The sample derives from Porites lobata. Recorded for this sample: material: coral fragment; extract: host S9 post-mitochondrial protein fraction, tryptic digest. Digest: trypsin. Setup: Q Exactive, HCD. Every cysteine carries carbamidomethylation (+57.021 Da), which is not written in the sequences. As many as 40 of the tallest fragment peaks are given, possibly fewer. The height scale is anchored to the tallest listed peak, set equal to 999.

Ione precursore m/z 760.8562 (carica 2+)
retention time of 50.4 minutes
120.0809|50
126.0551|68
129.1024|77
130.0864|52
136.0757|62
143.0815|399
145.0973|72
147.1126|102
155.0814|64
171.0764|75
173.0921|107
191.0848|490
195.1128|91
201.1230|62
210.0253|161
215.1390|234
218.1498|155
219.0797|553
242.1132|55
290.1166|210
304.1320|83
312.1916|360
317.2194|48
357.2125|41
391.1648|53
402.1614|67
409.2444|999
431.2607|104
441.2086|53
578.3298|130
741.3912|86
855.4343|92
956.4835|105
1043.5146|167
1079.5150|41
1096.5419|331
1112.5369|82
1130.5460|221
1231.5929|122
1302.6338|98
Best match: SMATSSTNYFNVAK
Match probability: 99%
Modified residues: none
Monoisotopic mass: 1519.6977 Da
Error: +0.1 ppm
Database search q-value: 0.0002
Protein's organism: Porites lobata
Measured neutral mass: 1519.698 Da
Residues the ladder does not order: S1-M2
Peak labels:
147.11  y(1)
218.15  y(2)
317.22  y(3)
431.26  y(4)
578.33  y(5)
741.39  y(6)
855.43  y(7)
956.48  y(8)
1043.51  y(9)
1130.55  y(10)
1231.59  y(11)
1302.63  y(12)
219.08  b(2)
290.12  b(3)
391.16  b(4)
129.10  y(1)-H2O
130.09  y(1)-NH3
201.12  y(2)-NH3
1112.54  y(10)-H2O
191.08  a(2)
145.10  internal-AT-CO
155.08  internal-AT-H2O
173.09  internal-AT
304.13  internal-MAT
120.08  F immonium
136.08  Y immonium